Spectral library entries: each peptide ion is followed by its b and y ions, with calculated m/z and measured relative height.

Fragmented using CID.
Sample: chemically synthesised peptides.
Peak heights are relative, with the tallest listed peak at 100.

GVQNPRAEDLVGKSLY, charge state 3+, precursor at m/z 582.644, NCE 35
> 795.418 100 y14(2+)
> 782.926 84 b15(2+)
> 731.388 62 y13(2+)
> 567.314 56 y5
> 666.382 29 y6
> 540.775 28 b10(2+)
> 674.367 21 y12(2+)
> 590.309 19 b11(2+)
> 484.233 7 b9(2+)
> 182.081 5 y1
> 726.384 5 b14(2+)
> 399.199 5 b4
> 285.156 5 b3
> 333.695 4 y6(2+)
> 426.720 4 b8(2+)
> 682.868 4 b13(2+)
> 510.292 4 y4
> 1080.543 3 b10
> 779.466 3 y7
> 967.459 3 b9
> 512.271 3 y9(2+)
> 894.493 3 y8
> 852.432 2 b8
> 547.790 2 y10(2+)
> 382.197 2 y3
> 390.237 2 y7(2+)
> 652.353 2 b6
> 723.390 2 b7
> 625.841 2 y11(2+)
> 447.750 1 y8(2+)
> 496.251 1 b5
> 1179.612 1 b11
> 295.165 1 y2
> 1023.536 1 y9
> 284.160 1 y5(2+)
> 1094.573 1 y10
> 362.198 1 b7(2+)
> 1236.633 1 b12

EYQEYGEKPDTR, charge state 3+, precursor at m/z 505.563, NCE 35
> 547.759 100 y9(2+)
> 401.706 95 y7(2+)
> 483.238 58 y8(2+)
> 488.246 37 y4
> 611.789 29 y10(2+)
> 308.674 16 y5(2+)
> 276.167 15 y2
> 244.627 14 y4(2+)
> 620.262 7 b10(2+)
> 373.196 3 y6(2+)
> 421.172 2 b3
> 770.299 1 b6
> 293.113 1 b2
> 616.341 1 y5
> 391.194 1 y3
> 175.119 1 y1
> 550.214 1 b4
> 514.222 1 b8(2+)
> 1027.437 1 b8
> 745.384 1 y6
> 899.342 1 b7
> 802.405 1 y7
> 562.748 1 b9(2+)
> 196.100 1 y3(2+)

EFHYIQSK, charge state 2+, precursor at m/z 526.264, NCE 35
> 388.208 100 y6(2+)
> 638.351 56 y5
> 461.743 28 y7(2+)
> 475.287 26 y4
> 775.410 19 y6
> 414.177 15 b3
> 362.203 9 y3
> 234.145 7 y2
> 577.241 6 b4
> 690.325 5 b5
> 905.415 4 b7
> 818.383 4 b6
> 277.118 2 b2
> 453.211 1 b7(2+)
> 409.695 1 b6(2+)
> 922.478 1 y7
> 238.147 1 y4(2+)
> 319.679 1 y5(2+)
> 289.124 1 b4(2+)
> 147.113 1 y1

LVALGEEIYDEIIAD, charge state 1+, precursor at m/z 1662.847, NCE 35
> 1345.689 100 b12
> 1458.773 71 b13
> 1529.810 60 b14
> 1232.604 44 b11
> 988.535 10 b9
> 1103.562 9 b10
> 825.472 8 b8
> 712.388 3 b7
> 1379.658 2 y12
> 1450.695 2 y13
> 1266.574 1 y11
> 951.467 1 y8
> 1549.763 1 y14
> 1080.510 1 y9
> 838.383 1 y7
> 583.345 1 b6
> 560.293 1 y5
> 1209.552 1 y10
> 675.320 1 y6

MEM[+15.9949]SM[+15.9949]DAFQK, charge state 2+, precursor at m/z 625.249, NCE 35
> 842.371 100 y7
> 989.407 96 y8
> 495.158 92 b4
> 495.207 92 y8(2+)
> 422.240 50 y3
> 608.304 45 y5
> 493.277 43 y4
> 1103.384 37 b9
> 261.090 30 b2
> 408.126 30 b3
> 559.728 28 y9(2+)
> 757.220 28 b6
> 975.326 26 b8
> 828.257 24 b7
> 755.339 21 y6
> 275.171 18 y2
> 1118.449 11 y9
> 642.193 9 b5
> 378.173 1 y6(2+)

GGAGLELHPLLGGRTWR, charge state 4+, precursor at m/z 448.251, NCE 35
> 559.318 100 y15(3+)
> 478.937 47 y12(3+)
> 516.632 47 y13(3+)
> 435.923 31 y11(3+)
> 473.261 18 b10(2+)
> 528.309 8 y9(2+)
> 352.542 6 y9(3+)
> 356.193 6 b5
> 186.087 6 b3
> 243.109 4 b4
> 596.839 3 y10(2+)
> 558.314 3 b12(2+)
> 485.235 2 b6
> 653.381 2 y11(2+)
> 717.902 2 y12(2+)
> 529.803 2 b11(2+)
> 423.241 1 y7(2+)
> 598.320 1 b7
> 368.193 1 b8(2+)
> 416.719 1 b9(2+)
> 338.188 1 y5(2+)
> 366.699 1 y6(2+)
> 735.378 1 b8
> 586.825 1 b13(2+)
> 578.325 1 y16(3+)
> 539.295 1 b16(3+)
> 175.119 1 y1
> 462.246 1 y3
> 361.198 1 y2
> 618.347 1 y4
> 244.802 1 y6(3+)
> 282.496 1 y7(3+)
> 732.390 1 y6
> 231.627 1 y3(2+)
> 320.191 1 y8(3+)
> 715.399 1 b15(2+)
> 675.369 1 y5
> 774.444 1 y13(2+)
> 181.103 1 y2(2+)
> 802.955 1 y14(2+)
> 832.431 1 b9
> 808.439 1 b16(2+)
> 958.558 1 y8
> 945.515 1 b10
> 838.473 1 y15(2+)
> 845.474 1 y7

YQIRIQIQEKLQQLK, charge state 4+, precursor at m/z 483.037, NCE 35
> 292.129 100 b2
> 564.343 33 y9(2+)
> 684.914 22 y11(2+)
> 629.398 21 y5
> 147.113 17 y1
> 401.732 15 b6(2+)
> 507.801 14 y8(2+)
> 561.314 12 b4
> 628.372 12 y10(2+)
> 802.457 11 b6
> 379.250 10 y6(2+)
> 315.203 9 y5(2+)
> 516.314 9 y4
> 281.161 9 b4(2+)
> 376.564 8 y9(3+)
> 405.213 7 b3
> 458.274 7 b7(2+)
> 443.771 6 y7(2+)
> 835.473 6 b13(2+)
> 674.398 5 b5
> 471.945 5 b11(3+)
> 388.255 5 y3
> 586.825 5 b9(2+)
> 557.318 5 b13(3+)
> 757.493 5 y6
> 886.536 4 y7
> 650.872 4 b10(2+)
> 522.303 3 b8(2+)
> 260.197 2 y2
> 337.703 2 b5(2+)
> 915.541 2 b7
> 771.444 2 b12(2+)
> 819.507 2 y13(2+)
> 253.169 2 y6(3+)
> 419.250 1 y10(3+)
> 1172.642 1 b9
> 514.631 1 b12(3+)
> 707.414 1 b11(2+)
> 1014.594 1 y8
> 1043.600 1 b8
> 296.183 1 y7(3+)
> 883.536 1 y14(2+)

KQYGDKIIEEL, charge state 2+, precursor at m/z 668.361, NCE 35
> 602.814 100 b10(2+)
> 946.536 79 b8
> 1079.562 60 y9
> 1075.578 39 b9
> 833.452 34 b7
> 592.273 31 b5
> 538.293 29 b9(2+)
> 1207.620 29 y10
> 916.499 24 y8
> 744.450 21 y6
> 720.367 19 b6
> 503.271 13 y4
> 473.771 10 b8(2+)
> 420.224 10 b3
> 390.187 9 y3
> 604.314 9 y10(2+)
> 261.145 9 y2
> 458.753 7 y8(2+)
> 616.355 7 y5
> 257.161 6 b2
> 859.477 4 y7
> 477.246 3 b4
> 417.229 3 b7(2+)
> 1204.621 3 b10
> 540.285 1 y9(2+)
> 360.687 1 b6(2+)
> 430.242 1 y7(2+)

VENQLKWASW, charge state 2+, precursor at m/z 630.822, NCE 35
> 969.515 100 b8
> 292.129 67 y2
> 1056.547 66 b9
> 677.341 65 y5
> 516.767 52 y8(2+)
> 584.304 51 b5
> 205.097 30 y1
> 549.246 29 y4
> 790.425 29 y6
> 1032.526 25 y8
> 898.478 20 b7
> 712.399 18 b6
> 471.220 17 b4
> 528.777 16 b9(2+)
> 229.118 10 b2
> 918.483 7 y7
> 485.261 7 b8(2+)
> 343.161 6 b3
> 363.166 5 y3
> 581.288 5 y9(2+)
> 339.174 2 y5(2+)
> 1161.569 1 y9

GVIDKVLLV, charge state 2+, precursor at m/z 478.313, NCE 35
> 838.540 100 b8
> 400.268 82 y7(2+)
> 799.529 76 y7
> 419.773 75 b8(2+)
> 725.456 66 b7
> 686.445 46 y6
> 231.170 37 y2
> 157.097 14 b2
> 612.372 14 b6
> 270.181 12 b3
> 571.418 7 y5
> 344.254 7 y3
> 385.208 7 b4
> 449.802 7 y8(2+)
> 513.303 5 b5
> 443.323 5 y4
> 363.231 2 b7(2+)
> 286.213 1 y5(2+)
> 257.155 1 b5(2+)
> 306.689 1 b6(2+)
> 898.597 1 y8

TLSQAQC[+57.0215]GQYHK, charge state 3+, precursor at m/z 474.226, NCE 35
> 603.770 100 y10(2+)
> 215.139 9 b2
> 496.224 3 y8(2+)
> 560.254 3 y9(2+)
> 396.677 2 y6(2+)
> 460.706 1 y7(2+)
> 660.312 1 y11(2+)
> 447.235 1 y3
> 430.230 1 b4
> 637.783 1 b11(2+)
> 302.171 1 b3
> 629.325 1 b6
> 632.315 1 y5
> 792.346 1 y6
> 147.113 1 y1
> 316.661 1 y5(2+)
> 501.267 1 b5
> 284.172 1 y2
> 920.404 1 y7
> 575.294 1 y4
> 974.436 1 b9
> 224.121 1 y3(2+)
> 991.441 1 y8
> 789.356 1 b7
> 288.150 1 y4(2+)

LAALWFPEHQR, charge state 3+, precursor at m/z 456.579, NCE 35
> 592.304 100 y9(2+)
> 500.243 27 y7(2+)
> 627.823 16 y10(2+)
> 556.785 14 y8(2+)
> 185.128 10 b2
> 407.204 7 y6(2+)
> 256.166 4 b3
> 369.250 4 b4
> 333.670 3 y5(2+)
> 666.332 3 y5
> 555.329 2 b5
> 702.397 1 b6
> 813.400 1 y6
> 440.236 1 y3
> 303.178 1 y2
> 569.279 1 y4
> 220.622 1 y3(2+)
> 175.119 1 y1
> 533.279 1 b9(2+)
> 285.143 1 y4(2+)
> 999.480 1 y7
> 928.493 1 b8

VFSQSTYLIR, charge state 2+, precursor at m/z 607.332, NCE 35
> 967.521 100 y8
> 752.430 38 y6
> 247.144 25 b2
> 484.264 19 y8(2+)
> 665.398 17 y5
> 564.350 15 y4
> 557.798 14 y9(2+)
> 880.489 14 y7
> 401.287 12 y3
> 1039.546 11 b9
> 549.267 9 b5
> 288.203 9 y2
> 462.235 7 b4
> 926.462 6 b8
> 334.176 6 b3
> 813.378 4 b7
> 650.314 3 b6
> 175.119 3 y1
> 1114.589 3 y9
> 440.748 1 y7(2+)
> 333.203 1 y5(2+)
> 376.719 1 y6(2+)